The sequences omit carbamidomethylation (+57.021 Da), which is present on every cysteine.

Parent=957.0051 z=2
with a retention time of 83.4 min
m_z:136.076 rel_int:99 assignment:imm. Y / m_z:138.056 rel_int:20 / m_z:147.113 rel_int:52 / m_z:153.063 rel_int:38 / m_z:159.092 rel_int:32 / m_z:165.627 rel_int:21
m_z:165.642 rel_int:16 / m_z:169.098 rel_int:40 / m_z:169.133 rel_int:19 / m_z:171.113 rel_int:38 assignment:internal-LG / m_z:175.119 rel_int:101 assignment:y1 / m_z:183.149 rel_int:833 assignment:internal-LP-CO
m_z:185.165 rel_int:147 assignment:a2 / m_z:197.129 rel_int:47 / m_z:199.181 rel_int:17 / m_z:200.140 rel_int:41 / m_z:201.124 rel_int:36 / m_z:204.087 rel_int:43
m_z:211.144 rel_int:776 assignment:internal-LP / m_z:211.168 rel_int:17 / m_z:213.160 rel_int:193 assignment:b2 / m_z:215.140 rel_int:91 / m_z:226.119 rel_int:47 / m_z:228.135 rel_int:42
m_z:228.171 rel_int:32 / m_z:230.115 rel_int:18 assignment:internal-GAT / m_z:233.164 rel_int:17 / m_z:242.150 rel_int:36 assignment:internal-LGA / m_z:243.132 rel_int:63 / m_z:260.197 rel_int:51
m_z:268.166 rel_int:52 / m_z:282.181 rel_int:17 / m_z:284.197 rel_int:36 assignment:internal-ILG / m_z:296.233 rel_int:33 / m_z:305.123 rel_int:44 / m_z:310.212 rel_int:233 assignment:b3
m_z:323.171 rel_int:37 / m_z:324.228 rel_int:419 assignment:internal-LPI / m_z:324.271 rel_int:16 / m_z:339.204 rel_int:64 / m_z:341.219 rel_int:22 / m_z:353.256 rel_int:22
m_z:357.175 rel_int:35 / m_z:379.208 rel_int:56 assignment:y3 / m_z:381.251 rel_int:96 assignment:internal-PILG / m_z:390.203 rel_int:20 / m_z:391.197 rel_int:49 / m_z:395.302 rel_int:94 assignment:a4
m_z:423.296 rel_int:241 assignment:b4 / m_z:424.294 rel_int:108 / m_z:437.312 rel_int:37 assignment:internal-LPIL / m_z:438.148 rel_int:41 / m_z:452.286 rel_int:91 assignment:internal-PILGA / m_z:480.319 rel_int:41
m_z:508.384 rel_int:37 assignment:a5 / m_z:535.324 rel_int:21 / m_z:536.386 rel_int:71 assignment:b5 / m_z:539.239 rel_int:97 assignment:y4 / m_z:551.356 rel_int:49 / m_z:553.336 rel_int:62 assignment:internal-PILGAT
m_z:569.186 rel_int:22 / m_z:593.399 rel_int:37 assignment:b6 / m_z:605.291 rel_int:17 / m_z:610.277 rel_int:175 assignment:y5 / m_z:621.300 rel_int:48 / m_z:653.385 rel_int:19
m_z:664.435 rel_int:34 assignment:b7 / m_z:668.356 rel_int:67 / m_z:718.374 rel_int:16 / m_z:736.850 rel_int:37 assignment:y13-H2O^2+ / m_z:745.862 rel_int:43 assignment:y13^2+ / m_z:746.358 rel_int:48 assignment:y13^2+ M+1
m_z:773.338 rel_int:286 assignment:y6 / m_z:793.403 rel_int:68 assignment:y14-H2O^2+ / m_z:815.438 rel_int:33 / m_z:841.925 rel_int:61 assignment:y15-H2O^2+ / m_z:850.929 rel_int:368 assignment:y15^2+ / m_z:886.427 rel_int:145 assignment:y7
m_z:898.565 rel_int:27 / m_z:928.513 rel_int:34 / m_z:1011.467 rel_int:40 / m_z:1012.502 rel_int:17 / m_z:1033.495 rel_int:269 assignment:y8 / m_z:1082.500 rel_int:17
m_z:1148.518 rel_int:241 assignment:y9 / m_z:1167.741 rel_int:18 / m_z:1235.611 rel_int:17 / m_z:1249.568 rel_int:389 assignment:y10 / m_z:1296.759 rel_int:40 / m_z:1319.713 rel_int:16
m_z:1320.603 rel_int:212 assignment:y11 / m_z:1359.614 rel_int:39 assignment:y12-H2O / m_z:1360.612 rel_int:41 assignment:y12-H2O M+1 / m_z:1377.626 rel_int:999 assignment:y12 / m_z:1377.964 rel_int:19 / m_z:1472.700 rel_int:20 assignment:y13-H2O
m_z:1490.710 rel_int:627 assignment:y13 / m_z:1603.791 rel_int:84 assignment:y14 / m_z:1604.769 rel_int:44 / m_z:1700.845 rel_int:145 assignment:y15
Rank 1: VLPILGATDFLYACGFR (99%)
Error: +2.1 ppm | Matched intensity: 81% | Bonds covered: 14 of 16 | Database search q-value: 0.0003 | Taxon: Psylliodes chrysocephalus | Measured neutral mass: 1911.996 Da

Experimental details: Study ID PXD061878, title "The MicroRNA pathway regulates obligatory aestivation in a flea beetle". Derived from Psylliodes chrysocephalus. Sample details: material: whole body, adult females (pool of 4). Digest: trypsin. The fragmentation method was HCD, and the measurements were made on Q Exactive.